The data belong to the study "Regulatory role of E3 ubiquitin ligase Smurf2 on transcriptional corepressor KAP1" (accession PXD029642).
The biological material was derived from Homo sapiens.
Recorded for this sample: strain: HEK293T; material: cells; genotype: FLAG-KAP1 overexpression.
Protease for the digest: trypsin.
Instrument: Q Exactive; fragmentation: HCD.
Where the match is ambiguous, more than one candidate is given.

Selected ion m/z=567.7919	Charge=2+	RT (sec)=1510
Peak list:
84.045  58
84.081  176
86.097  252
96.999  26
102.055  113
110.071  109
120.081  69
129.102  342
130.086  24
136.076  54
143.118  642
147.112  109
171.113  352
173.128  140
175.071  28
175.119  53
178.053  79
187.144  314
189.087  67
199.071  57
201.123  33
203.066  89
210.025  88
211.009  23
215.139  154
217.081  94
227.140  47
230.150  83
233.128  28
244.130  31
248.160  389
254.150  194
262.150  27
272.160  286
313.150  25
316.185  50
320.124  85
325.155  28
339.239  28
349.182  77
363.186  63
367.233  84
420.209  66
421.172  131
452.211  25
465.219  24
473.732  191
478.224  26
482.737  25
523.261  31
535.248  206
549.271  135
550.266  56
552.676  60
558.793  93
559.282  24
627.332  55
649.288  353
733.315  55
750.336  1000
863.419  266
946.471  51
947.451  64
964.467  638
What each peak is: 175.119 is y1 +R, 262.150 is y2 +S, 349.182 is y3 +S, 478.224 is y4 +E, 535.248 is y5 +G, 649.288 is y6 +N, 750.336 is y7 +T, 863.419 is y8 +L, 964.467 is y9 +T, 482.737 is y9^2, 171.113 is b2 +AV, 272.160 is b3 +T, 733.315 is y7-17, 473.732 is y9-18^2, 523.261 is y10-18^2, 254.150 is b3-18, 367.233 is b4-18, 143.118 is a2, 559.282 is precursor-17^2, 173.128 is int VT-28, 175.071 is int SS, 187.144 is int TL-28, 189.087 is int ES-28, 199.071 is int ES-18, 201.123 is int VT, 215.139 is int TL, 217.081 is int ES, 316.185 is int TLT, 84.045 is imm E-18, 86.097 is imm L/I, 102.055 is imm E
What it could be: {"AVTLTNGESSR": "99%"}
Monoisotopic mass: 1133.5677 Da; Cleavages seen: 9 of 10; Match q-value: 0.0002; Organism: Homo sapiens; Measured neutral mass: 1133.569 Da; Order not fixed by the main ion series: A1-V2